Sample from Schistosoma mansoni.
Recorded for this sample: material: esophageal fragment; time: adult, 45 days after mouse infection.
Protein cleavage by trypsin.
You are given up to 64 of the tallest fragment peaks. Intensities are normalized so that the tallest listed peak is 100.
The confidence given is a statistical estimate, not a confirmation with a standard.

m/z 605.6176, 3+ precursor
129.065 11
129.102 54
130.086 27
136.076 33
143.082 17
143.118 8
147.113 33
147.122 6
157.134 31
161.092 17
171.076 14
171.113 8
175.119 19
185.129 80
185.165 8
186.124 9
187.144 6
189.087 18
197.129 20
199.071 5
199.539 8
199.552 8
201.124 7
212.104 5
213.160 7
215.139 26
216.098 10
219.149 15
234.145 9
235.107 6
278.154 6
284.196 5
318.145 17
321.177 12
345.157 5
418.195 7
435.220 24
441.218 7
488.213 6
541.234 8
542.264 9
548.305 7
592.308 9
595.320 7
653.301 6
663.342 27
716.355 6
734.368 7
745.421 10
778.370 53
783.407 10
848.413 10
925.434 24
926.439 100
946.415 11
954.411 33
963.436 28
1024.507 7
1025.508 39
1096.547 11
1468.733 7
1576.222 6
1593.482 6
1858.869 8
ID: STFSTAGSLDNEGLNSSK, firm, 99%
Modifications: none | Elemental formula: C74H119N21O32 | Monoisotopic mass: 1813.8330 Da | Precursor mass error: -1.1 ppm | Intensity explained: 29% | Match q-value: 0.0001 | Precursor neutral mass: 1813.831 Da
Annotated peaks: 147.11 -> y1 | 234.15 -> y2 | 321.18 -> y3 | 161.09 -> y3^2+ | 435.22 -> y4 | 548.31 -> y5 | 734.37 -> y7 | 848.41 -> y8 | 963.44 -> y9 | 189.09 -> b2 | 129.10 -> y1-H2O | 130.09 -> y1-NH3 | 418.20 -> y4-NH3 | 716.36 -> y7-H2O | 946.42 -> y9-NH3 | 171.08 -> b2-H2O | 318.15 -> b3-H2O | 216.10 -> int(AGS)
Likely also present: IAVFDATNTTR/2 at m/z 604.82, with 175.12 -> y1 | 185.13 -> b2 | 284.20 -> b3 | 592.31 -> y5 | 663.34 -> y6 | 778.37 -> y7 | 925.43 -> y8 | 1024.51 -> y9